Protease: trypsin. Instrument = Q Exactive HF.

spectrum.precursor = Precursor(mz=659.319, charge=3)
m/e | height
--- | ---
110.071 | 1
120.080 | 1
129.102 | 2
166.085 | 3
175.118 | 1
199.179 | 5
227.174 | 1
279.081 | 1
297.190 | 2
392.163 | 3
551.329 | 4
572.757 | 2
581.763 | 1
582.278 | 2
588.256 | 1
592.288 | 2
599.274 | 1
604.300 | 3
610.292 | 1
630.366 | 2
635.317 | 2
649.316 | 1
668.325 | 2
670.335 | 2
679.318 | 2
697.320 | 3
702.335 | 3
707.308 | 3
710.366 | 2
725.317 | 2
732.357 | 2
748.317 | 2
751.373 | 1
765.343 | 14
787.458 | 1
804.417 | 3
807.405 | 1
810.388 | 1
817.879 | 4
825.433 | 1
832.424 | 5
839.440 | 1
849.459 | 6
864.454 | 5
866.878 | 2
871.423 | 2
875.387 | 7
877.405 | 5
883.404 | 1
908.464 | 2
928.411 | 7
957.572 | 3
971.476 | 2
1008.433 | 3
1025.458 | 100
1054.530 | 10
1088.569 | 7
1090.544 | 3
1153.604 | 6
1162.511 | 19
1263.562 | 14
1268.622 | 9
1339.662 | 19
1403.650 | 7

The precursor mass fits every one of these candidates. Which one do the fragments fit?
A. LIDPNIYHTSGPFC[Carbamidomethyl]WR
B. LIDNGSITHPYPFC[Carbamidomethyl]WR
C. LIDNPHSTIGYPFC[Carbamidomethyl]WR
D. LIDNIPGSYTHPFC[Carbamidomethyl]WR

Answer: B, LIDNGSITHPYPFC[Carbamidomethyl]WR. In terms of matched b and y ions, the counts are 5 for A, 10 for B, 6 for C and 5 for D.

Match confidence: 99%
Marked peaks: Imm-H = 110.071 | Imm-F = 120.080 | y1 = 175.118 | a2 = 199.179 | b2 = 227.174 | y8++ = 581.763 | b6-H2O = 582.278 | y5-NH3 = 748.317 | y5 = 765.343 | y13++ = 817.879 | y14-NH3++ = 866.878 | y14++ = 875.387 | y6 = 928.411 | y7-NH3 = 1008.433 | y7 = 1025.458 | y8 = 1162.511 | y9 = 1263.562